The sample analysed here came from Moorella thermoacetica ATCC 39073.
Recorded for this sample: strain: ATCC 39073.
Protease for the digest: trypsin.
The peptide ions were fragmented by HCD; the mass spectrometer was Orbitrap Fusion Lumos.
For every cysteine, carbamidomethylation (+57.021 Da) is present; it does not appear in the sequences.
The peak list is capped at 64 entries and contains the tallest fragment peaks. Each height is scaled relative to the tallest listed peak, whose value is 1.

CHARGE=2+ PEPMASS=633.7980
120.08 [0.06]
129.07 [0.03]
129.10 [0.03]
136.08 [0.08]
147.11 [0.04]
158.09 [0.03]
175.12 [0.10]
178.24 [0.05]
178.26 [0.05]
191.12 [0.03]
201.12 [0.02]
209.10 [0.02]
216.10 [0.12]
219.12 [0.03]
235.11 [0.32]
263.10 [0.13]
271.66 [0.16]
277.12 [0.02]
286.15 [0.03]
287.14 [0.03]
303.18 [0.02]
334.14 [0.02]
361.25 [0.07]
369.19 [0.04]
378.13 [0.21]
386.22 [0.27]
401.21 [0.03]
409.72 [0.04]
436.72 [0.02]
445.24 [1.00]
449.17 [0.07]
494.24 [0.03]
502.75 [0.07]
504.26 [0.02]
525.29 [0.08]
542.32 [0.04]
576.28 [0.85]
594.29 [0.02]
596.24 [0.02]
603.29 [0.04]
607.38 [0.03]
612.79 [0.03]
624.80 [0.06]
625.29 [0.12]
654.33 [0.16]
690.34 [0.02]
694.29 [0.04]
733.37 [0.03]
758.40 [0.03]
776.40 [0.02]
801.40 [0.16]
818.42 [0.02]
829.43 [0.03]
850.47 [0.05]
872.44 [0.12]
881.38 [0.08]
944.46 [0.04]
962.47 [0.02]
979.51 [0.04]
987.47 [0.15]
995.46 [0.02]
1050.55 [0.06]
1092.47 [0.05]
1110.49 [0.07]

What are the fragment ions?
175.12 -> y1; 386.22 -> y4; 542.32 -> y5; 271.66 -> y5^2+; 818.42 -> y7; 409.72 -> y7^2+; 445.24 -> y8^2+; 502.75 -> y9^2+; 576.28 -> y10^2+; 263.10 -> b2; 378.13 -> b3; 449.17 -> b4; 596.24 -> b5; 881.38 -> b7; 1092.47 -> b10; 158.09 -> y1-NH3; 369.19 -> y4-NH3; 525.29 -> y5-NH3; 654.33 -> y6-NH3; 801.40 -> y7-NH3; 401.21 -> y7-NH3^2+; 872.44 -> y8-NH3; 436.72 -> y8-NH3^2+; 987.47 -> y9-NH3; 494.24 -> y9-NH3^2+; 235.11 -> a2; 624.80 -> parent-H2O^2+; 625.29 -> parent-NH3^2+; 277.12 -> int FE; 286.15 -> int ER; 334.14 -> int FDA; 504.26 -> int AFER; 120.08 -> Imm-F

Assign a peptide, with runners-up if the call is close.
* DFDAFERPGGR | very strong
Apparently also in the isolation window: TNAENEFVTIK (2+, m/z 633.32): 147.11 -> y1; 216.10 -> b2; 287.14 -> b3; 361.25 -> y3; 607.38 -> y5; 850.47 -> y7; 979.51 -> y8; 1050.55 -> y9